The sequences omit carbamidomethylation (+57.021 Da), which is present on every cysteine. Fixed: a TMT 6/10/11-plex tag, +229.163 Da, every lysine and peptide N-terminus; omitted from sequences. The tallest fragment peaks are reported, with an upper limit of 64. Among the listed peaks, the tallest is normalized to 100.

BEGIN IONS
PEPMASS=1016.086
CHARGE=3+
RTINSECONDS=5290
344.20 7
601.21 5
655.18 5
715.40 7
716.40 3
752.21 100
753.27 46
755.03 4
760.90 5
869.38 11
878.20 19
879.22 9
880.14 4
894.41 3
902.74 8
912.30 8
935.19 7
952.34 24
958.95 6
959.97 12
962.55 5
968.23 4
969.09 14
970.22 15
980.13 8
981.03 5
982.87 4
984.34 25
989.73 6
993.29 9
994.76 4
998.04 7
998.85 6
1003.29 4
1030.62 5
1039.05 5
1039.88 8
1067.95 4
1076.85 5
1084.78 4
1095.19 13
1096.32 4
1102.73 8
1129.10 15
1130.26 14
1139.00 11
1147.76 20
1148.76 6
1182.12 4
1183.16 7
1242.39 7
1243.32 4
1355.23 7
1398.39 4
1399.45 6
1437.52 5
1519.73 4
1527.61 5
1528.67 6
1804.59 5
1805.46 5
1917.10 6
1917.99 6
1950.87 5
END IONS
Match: NPCNYGCSN(deam)TEGGYLCGCPPGYYR
P(correct): 0.60
Also possible: NPCN(deam)YGCSNTEGGYLCGCPPGYYR (0.25)
Taxon: Homo sapiens; Measured neutral mass: 3045.236 Da
Ion assignments (top candidate): 344.20 (b1+), 601.21 (b3+), 655.18 (y5+), 752.21 (y6+), 753.27 (y6+ M+1), 878.20 (b5+), 879.22 (b5+ M+1), 902.74 (b14++), 912.30 (y7+), 935.19 (b6+), 952.34 (y8-NH3+), 969.09 (y8+), 1067.95 (b17++), 1084.78 (y19++), 1095.19 (b7+), 1096.32 (b7+ M+1), 1129.10 (y9+), 1139.00 (b18-H2O++), 1147.76 (b18++), 1182.12 (b8+), 1242.39 (y10+), 1243.32 (y10+ M+1), 1398.39 (b10+), 1527.61 (b11+), 1804.59 (b14+), 1805.46 (b14+ M+1)

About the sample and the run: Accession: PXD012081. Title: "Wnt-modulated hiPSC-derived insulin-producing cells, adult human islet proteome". The sample was taken from Homo sapiens. Sample details: run type: fraction series; material: hiPSC-derived pancreatic endocrine cells and adult pancreatic islets (mixed in TMT pool); extract: basic pH reversed-phase peptide fraction. Proteolysis was carried out with trypsin. MS/MS on Orbitrap Fusion, fragmentation by CID. Fragment tolerance: 0.5 m/z.